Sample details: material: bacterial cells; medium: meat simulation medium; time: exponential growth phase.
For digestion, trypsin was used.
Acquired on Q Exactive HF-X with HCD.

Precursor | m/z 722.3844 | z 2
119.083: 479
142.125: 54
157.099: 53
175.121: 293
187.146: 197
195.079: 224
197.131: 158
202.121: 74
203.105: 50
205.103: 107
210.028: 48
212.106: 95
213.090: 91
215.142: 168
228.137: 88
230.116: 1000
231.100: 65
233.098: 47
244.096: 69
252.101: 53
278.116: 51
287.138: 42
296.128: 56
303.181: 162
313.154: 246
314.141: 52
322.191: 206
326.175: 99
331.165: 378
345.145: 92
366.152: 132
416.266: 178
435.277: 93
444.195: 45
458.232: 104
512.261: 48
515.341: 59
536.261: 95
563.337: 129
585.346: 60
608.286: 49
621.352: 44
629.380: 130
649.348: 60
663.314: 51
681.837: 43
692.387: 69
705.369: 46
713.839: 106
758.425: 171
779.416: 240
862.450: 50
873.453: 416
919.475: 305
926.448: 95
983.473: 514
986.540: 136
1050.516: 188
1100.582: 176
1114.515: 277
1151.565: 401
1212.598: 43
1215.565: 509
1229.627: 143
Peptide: ITAD(cam)LDENVIQR
Reliability: medium, 70%
Precursor neutral mass: 1442.754 Da
Peak assignments: y1+ = 175.121, y2+ = 303.181, y3+ = 416.266, y4+ = 515.341, y5+ = 629.380, y6+ = 758.425, y7+ = 873.453, y8+ = 986.540, y10+ = 1229.627, b2+ = 215.142, b4+ = 458.232, y10-NH3+ = 1212.598, b2-H2O+ = 197.131, a2+ = 187.146, int TAD(cam) = 345.145